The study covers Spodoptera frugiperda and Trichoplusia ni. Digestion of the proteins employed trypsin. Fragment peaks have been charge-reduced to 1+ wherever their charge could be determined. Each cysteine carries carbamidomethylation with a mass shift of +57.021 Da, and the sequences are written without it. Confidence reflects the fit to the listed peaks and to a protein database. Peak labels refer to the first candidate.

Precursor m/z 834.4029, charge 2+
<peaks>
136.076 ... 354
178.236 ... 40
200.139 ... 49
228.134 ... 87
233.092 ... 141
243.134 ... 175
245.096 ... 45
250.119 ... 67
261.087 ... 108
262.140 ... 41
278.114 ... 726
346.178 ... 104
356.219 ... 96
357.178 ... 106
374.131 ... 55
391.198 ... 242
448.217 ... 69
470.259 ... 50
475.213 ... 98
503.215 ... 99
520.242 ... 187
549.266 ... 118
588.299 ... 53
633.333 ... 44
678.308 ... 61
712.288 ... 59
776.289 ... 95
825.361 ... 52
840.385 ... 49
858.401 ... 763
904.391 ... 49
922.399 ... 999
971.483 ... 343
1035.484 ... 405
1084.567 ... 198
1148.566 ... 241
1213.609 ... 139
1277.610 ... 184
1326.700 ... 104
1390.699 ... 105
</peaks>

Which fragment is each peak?
immonium Y (136.08); int NL-CO (200.14); int NL (228.13); int LE (243.13); int PM[+15.9949] (245.10); a2 (250.12); b2-NH3 (261.09); y2 (262.14); b2 (278.11); int LEI (356.22); int NLE (357.18); b3 (391.20); y3 (448.22); int NLEI (470.26); b4-NH3 (503.22); b4 (520.24); y4 (549.27); y5 (678.31); int PM[+15.9949]ETWD (776.29); y7-CH4SO (858.40); y7-H2O (904.39); y7 (922.40); y8-CH4SO (971.48); y8 (1035.48); y9-CH4SO (1084.57); y9 (1148.57); y10-CH4SO (1213.61); y10 (1277.61); y11-CH4SO (1326.70); y11 (1390.70)

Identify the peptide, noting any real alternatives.
- YNLEILPM[+15.9949]ETWDK (confidence 0.99)

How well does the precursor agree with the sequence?
Referenced to the computed m/z of 834.4029, the error is 0.0 ppm.

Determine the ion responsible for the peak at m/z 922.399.
The identity of the m/z 922.399 peak is y7: the last 7 residues (PMETWDK), charge 1+.

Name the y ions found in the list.
y2, y3, y4, y5, y7, y8, y9, y10 and y11.